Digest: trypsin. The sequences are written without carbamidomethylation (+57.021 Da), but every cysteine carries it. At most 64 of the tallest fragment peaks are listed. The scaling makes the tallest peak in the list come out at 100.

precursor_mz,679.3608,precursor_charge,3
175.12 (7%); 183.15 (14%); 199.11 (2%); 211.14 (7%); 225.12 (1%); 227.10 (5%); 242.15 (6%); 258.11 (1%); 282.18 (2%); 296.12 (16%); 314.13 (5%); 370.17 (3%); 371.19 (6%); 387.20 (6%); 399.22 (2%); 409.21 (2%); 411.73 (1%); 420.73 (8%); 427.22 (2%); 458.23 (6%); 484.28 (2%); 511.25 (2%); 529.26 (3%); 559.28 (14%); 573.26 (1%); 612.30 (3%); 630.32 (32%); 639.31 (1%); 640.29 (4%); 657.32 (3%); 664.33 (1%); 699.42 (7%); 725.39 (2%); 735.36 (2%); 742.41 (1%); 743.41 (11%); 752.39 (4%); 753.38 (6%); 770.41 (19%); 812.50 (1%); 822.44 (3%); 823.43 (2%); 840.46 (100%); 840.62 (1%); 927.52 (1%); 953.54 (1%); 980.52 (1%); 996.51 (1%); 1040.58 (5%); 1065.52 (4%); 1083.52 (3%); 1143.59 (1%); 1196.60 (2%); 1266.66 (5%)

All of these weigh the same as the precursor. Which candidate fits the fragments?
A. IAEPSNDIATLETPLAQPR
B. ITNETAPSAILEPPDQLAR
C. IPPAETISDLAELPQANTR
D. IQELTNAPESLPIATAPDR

It's D: IQELTNAPESLPIATAPDR. The b and y ions that match come to 2 for A, 3 for B, 2 for C and 18 for D.

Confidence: very high
Annotated peaks:
y1: 175.12
int(LP-CO): 183.15
int(PE-CO): 199.11
int(LP): 211.14
b2-NH3: 225.12
int(PE): 227.10
b2: 242.15
int(QE): 258.11
int(PIA): 282.18
int(PES-H2O): 296.12
int(PES): 314.13
y3-NH3: 370.17
b3: 371.19
y3: 387.20
y8-H2O++: 411.73
y8++: 420.73
int(PESL): 427.22
y4: 458.23
b4: 484.28
y5: 559.28
y6-H2O: 612.30
y6: 630.32
y7-H2O: 725.39
a7: 742.41
y7: 743.41
b7-H2O: 752.39
b7-NH3: 753.38
b7: 770.41
y8-H2O: 822.44
y8-NH3: 823.43
y8: 840.46
y9: 953.54
b9: 996.51
y10: 1040.58
b10-H2O: 1065.52
b10: 1083.52
b11: 1196.60
y12: 1266.66